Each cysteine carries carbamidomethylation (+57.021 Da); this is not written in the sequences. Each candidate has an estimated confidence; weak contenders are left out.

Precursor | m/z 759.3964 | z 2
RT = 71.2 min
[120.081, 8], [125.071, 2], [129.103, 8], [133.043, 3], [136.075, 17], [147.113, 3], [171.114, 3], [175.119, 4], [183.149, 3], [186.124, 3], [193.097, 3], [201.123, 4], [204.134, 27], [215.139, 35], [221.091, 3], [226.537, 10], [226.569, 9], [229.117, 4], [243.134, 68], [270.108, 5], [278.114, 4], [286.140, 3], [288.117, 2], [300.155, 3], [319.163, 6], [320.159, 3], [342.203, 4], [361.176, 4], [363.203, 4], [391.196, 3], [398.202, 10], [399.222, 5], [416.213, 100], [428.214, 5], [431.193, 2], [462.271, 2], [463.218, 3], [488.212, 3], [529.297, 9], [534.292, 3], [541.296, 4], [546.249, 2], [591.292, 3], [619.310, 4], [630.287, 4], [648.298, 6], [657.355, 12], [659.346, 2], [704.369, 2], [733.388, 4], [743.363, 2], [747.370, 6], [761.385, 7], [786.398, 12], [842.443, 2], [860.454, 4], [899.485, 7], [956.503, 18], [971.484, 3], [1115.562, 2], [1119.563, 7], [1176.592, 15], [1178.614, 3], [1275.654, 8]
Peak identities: 147.113 = y1 | 204.134 = y2 | 319.163 = y3 | 416.213 = y4 | 529.297 = y5 | 657.355 = y7 | 786.398 = y8 | 899.485 = y9 | 956.503 = y10 | 1119.563 = y11 | 1176.592 = y12 | 1275.654 = y13 | 243.134 = b2 | 342.203 = b3 | 399.222 = b4 | 619.310 = b6 | 129.103 = y1-H2O | 186.124 = y2-H2O | 398.202 = y4-H2O | 971.484 = b10-H2O | 215.139 = a2 | 171.114 = GL internal | 193.097 = GY-CO internal | 201.123 = EV-CO internal | 221.091 = GY internal | 229.117 = EV internal | 270.108 = PDG internal | 278.114 = GYG internal | 286.140 = EVG internal | 300.155 = GLE internal | 320.159 = VGY internal | 391.196 = GYGL internal | 463.218 = YGLE internal | 136.075 = immonium Y
Top candidate: IEVGYGLEGAIPDGK
How sure: 99%
Modifications: none | Theoretical neutral mass: 1516.7773 Da | Error: +0.6 ppm | Precursor neutral mass: 1516.778 Da | Stretches of unproven order: I1-E2, G9-A10

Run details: In terms of species, the sample is from Fervidobacterium pennivorans DSM 9078. Sample details: strain: DSM 9078; genome: CP003260. Digested with trypsin. Note that the instrument was Orbitrap Exploris 480.